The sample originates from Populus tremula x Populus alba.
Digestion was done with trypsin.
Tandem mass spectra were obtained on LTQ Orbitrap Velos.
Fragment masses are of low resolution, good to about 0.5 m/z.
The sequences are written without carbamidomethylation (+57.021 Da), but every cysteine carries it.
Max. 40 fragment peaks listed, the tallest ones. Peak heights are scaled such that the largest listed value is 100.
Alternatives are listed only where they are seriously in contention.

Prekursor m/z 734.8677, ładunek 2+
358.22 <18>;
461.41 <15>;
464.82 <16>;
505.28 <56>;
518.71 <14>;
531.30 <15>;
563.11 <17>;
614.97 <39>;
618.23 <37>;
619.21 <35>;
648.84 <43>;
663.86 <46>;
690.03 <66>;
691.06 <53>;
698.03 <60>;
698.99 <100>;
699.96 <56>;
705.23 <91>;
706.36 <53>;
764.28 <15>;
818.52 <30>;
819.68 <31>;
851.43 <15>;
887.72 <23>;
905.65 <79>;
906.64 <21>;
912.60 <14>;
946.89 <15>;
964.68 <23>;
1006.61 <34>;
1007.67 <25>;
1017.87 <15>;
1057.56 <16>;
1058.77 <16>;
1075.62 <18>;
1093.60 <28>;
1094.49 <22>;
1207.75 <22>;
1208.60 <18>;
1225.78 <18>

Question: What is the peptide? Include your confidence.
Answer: {"SSSNSTSLSIFNPK": "99%"}

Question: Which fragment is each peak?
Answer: {"y3 or b4-18": 358.22, "y4": 505.28, "y5": 618.23, "y6": 705.23, "y6 M+1": 706.36, "b8": 764.28, "y7": 818.52, "b9": 851.43, "y8": 905.65, "y8 M+1": 906.64, "b10": 964.68, "y9": 1006.61, "y9 M+1": 1007.67, "y10-18": 1075.62, "y10 or b11-18": 1093.60, "y11": 1207.75, "b12": 1225.78}

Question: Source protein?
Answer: alpha-1,2-Mannosidase (D5086_0000249470, A0A4U5NRC5), residues 5 to 18.

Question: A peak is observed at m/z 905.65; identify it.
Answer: The ion at m/z 905.65 is y8, corresponding to the last 8 residues (SLSIFNPK), charge 1+.

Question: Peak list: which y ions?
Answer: y4, y5, y6, y7, y8, y9 and y11.

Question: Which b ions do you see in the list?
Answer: b8, b9, b10 and b12.